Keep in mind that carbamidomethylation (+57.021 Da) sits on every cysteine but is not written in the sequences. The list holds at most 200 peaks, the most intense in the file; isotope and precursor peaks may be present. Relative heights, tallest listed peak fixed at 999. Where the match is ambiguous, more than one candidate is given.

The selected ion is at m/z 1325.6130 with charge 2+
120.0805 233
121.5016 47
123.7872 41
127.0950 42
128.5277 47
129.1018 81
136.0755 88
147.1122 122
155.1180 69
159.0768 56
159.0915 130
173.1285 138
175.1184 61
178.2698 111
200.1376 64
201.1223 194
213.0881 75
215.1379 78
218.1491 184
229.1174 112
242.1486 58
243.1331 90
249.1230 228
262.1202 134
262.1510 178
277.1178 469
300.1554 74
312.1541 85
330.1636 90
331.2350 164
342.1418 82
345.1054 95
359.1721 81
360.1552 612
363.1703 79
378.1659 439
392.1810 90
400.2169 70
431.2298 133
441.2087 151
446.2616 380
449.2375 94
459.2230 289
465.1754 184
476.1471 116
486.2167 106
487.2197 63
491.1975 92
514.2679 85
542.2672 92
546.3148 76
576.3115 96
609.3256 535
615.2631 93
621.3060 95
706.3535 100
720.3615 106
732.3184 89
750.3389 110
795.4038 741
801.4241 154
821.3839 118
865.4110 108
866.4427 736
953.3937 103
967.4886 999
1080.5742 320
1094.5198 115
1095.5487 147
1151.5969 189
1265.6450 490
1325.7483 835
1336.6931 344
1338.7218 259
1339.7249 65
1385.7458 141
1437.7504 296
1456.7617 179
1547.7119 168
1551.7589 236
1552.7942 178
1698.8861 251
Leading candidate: FETVMNDDFNTANAITAWYDLAK (confidence 99%)
Mods: none; Precursor error: +2.2 ppm; Bonds covered: 16 of 22; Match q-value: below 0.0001; Protein: Cysteine--tRNA ligase (cysS, Q932G0); Residues: 352-374; Precursor neutral mass: 2649.211 Da; Stretches of unproven order: F1-E2, V4-F9
Peak identities: immonium F at 120.08, y1-H2O at 129.10, immonium Y at 136.08, y1 at 147.11, immonium W at 159.09, y2-H2O at 200.14, y2-NH3 at 201.12, IT internal at 215.14, y2 at 218.15, DL internal at 229.12, a2 at 249.12, FN internal at 262.12, b2 at 277.12, DLA internal at 300.16, ETV-H2O internal at 312.15, ETV internal at 330.16, y3 at 331.24, NDD internal at 345.11, TAW internal at 359.17, b3-H2O at 360.16, b3 at 378.17, YDL internal at 392.18, NAIT internal at 400.22, y4 at 446.26, b4-H2O at 459.22, WYD internal at 465.18, MNDD internal at 476.15, y5 at 609.33, y6 at 795.40, y7 at 866.44, y8 at 967.49, y9 at 1080.57, y10 at 1151.60, y11 at 1265.65, y12 at 1336.69, y13 at 1437.75, y14 at 1551.76

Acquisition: Sample source (organism): Staphylococcus aureus. The peptides result from digestion with trypsin. The spectra were recorded on Orbitrap Fusion Lumos.